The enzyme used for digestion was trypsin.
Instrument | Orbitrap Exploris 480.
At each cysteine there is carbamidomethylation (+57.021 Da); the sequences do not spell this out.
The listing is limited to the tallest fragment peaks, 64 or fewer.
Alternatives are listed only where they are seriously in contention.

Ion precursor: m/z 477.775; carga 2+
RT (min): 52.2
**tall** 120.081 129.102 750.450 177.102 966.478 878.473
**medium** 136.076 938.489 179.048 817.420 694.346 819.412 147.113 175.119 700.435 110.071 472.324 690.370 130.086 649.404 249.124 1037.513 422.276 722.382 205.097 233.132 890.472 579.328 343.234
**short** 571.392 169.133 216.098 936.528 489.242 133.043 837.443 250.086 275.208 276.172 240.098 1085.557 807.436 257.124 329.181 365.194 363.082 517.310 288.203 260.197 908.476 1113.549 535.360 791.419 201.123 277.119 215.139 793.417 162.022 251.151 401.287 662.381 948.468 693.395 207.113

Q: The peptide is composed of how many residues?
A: Length: 8 residues.

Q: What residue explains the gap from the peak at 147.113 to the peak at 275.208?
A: The difference is 128.095, which corresponds to lysine (K), residue mass 128.095.

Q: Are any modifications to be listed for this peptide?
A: No, nothing to report.

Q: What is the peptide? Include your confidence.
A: GFTNIFKK
Estimated confidence: 0.99

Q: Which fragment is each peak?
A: 120.081 [F immonium]; 129.102 [y1-H2O+]; 130.086 [y1-NH3+]; 147.113 [y1+]; 177.102 [a2+]; 205.097 [b2+]; 275.208 [y2+]; 329.181 [internal TNI]; 422.276 [y3+]; 535.360 [y4+]; 649.404 [y5+]; 750.450 [y6+]

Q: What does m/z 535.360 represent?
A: m/z 535.360 is y4+: the last 4 residues (IFKK), charge 1+.

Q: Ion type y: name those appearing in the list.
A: y1, y2, y3, y4, y5 and y6.

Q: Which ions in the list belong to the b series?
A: b2.